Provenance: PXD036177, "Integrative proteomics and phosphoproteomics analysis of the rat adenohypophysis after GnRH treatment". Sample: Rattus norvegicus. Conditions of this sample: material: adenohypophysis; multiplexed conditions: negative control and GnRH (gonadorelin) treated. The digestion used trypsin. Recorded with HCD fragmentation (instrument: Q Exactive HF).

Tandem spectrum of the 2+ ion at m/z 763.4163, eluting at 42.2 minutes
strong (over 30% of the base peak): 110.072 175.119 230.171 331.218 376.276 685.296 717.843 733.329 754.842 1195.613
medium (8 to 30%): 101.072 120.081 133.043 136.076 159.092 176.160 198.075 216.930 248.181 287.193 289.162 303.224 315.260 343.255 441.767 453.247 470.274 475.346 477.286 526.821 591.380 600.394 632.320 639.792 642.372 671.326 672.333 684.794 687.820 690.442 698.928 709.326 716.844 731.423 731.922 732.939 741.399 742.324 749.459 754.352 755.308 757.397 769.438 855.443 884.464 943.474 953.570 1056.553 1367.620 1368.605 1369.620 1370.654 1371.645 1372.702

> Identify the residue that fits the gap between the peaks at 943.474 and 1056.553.
A difference of 113.079 is observed; it matches leucine or isoleucine (L/I), residue mass 113.084.

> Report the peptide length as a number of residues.
It has 11 residues.

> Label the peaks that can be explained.
159.092	imm(W)
175.119	y(1)
230.171	tag ion
303.224	a(1)
331.218	b(1)
453.247	y(4)-17
470.274	y(4)
642.372	b(4)
757.397	b(5)
769.438	y(6)
884.464	y(7)
943.474	b(6)
1056.553	b(7)
1195.613	y(10)

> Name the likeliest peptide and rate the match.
{"(tmt)-TPVDDWIPPTR": "99%"}

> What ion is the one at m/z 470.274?
Ion y(4) is the peak at m/z 470.274: the last 4 residues (PPTR), charge 1+.